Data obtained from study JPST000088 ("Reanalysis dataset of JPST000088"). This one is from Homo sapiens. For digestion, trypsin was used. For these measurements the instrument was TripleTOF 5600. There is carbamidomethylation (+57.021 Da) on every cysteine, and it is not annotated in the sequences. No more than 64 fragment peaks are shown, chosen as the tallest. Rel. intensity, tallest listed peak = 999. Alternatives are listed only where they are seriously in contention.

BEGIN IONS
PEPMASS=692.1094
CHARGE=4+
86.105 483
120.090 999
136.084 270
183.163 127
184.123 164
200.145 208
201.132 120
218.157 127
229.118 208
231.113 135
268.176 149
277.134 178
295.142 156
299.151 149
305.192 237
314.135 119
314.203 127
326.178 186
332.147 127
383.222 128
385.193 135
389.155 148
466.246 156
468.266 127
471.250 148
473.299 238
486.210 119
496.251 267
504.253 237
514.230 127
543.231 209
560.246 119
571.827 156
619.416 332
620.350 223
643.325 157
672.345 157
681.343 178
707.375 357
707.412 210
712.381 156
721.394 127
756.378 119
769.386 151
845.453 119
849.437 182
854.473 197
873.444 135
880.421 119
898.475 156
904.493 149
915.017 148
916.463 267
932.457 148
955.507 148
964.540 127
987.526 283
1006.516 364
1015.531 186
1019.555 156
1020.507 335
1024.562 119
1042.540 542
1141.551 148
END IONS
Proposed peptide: CGPIDLLFVLDSSESIGLQNFEIAK, 90%
Mods: only the fixed ones
Chemical formula: C124H197N29O40S
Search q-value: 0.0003
Species: Homo sapiens
Precursor neutral mass: 2764.408 Da
Stretches of unproven order: C1-D5, L10-I16, G17-L18, N20-K25
Identified fragments: 314.203 is y3-NH3 | 543.231 is b5 | 721.394 is y6 | 769.386 is b7 | 849.437 is y7 | 916.463 is b8 | 1015.531 is b9 | 1019.555 is y9